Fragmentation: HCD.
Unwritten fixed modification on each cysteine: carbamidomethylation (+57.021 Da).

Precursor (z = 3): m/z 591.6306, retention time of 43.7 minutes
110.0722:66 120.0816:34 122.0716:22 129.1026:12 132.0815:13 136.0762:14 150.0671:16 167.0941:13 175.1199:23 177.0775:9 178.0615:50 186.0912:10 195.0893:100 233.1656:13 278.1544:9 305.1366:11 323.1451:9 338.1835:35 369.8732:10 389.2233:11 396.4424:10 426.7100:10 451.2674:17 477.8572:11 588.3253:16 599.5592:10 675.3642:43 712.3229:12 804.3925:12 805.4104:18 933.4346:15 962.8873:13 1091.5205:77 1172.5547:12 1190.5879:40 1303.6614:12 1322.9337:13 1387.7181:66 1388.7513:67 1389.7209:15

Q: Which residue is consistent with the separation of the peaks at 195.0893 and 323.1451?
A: Gap of 128.0558 observed, consistent with residue mass 128.0586 for glutamine (Q).

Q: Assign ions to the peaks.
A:
175.1199	y1
338.1835	y2
451.2674	y3
588.3253	y4
675.3642	y5
804.3925	y6
933.4346	y7
1091.5205	y9
1190.5879	y10
1303.6614	y11
195.0893	b2
323.1451	b3
1172.5547	y10-18
177.0775	b2-18
305.1366	b3-18
167.0941	a2
110.0722	imm. H
120.0816	imm. F
136.0762	imm. Y

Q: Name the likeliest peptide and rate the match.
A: GHQFLVGTEESHIYR (confidence 0.99)